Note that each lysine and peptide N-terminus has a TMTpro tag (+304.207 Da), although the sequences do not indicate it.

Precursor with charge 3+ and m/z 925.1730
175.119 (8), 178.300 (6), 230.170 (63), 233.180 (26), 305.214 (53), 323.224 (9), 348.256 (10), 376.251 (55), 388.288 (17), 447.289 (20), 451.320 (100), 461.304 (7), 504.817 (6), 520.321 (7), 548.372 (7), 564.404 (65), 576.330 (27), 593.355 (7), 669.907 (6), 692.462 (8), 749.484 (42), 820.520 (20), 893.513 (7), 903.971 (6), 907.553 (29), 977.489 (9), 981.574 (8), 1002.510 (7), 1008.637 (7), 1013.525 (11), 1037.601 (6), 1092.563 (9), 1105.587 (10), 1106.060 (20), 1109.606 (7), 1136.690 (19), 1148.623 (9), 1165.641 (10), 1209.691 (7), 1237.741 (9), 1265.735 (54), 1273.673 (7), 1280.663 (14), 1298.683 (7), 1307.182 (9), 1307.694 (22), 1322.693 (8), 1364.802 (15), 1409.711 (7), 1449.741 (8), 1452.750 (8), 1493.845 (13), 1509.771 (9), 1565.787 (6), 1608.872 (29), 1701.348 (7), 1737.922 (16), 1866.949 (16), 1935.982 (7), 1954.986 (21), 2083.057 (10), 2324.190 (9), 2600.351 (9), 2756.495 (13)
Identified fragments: 305.214 [intact tag]; 348.256 [a1]; 376.251 [b1]; 447.289 [b2]; 451.320 [y1]; 504.817 [b4++]; 564.404 [y2]; 576.330 [b3]; 692.462 [y3]; 749.484 [y4]; 820.520 [y5]; 907.553 [y6]; 977.489 [b12++]; 1008.637 [b4]; 1136.690 [b5]; 1165.641 [y8]; 1237.741 [a6]; 1265.735 [b6]; 1280.663 [y9]; 1364.802 [b7]; 1409.711 [y10]; 1493.845 [b8]; 1608.872 [b9]; 1737.922 [b10]; 1866.949 [b11]; 1935.982 [b12-H2O]
Hits:
#1 AAEKQEVEDEESAGQLK (99%)
Mods: only the fixed ones | Molecular formula: C100[13C]21H200N24[15N]6O42 | Intensity explained: 61% | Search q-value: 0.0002 | Organism: Mus musculus | Stretches of unproven order: none

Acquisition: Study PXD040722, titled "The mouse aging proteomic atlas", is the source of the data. Sample origin: Mus musculus. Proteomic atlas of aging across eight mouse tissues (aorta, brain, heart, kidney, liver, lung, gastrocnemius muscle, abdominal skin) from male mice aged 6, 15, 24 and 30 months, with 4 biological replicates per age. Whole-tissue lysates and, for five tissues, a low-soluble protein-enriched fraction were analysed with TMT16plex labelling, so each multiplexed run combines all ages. The sample: strain: C57BL/6J; genotype: wild type; mixed in run: ages 6, 15, 24 and 30 months. Digest: trypsin. Acquisition was done on Orbitrap Fusion Lumos.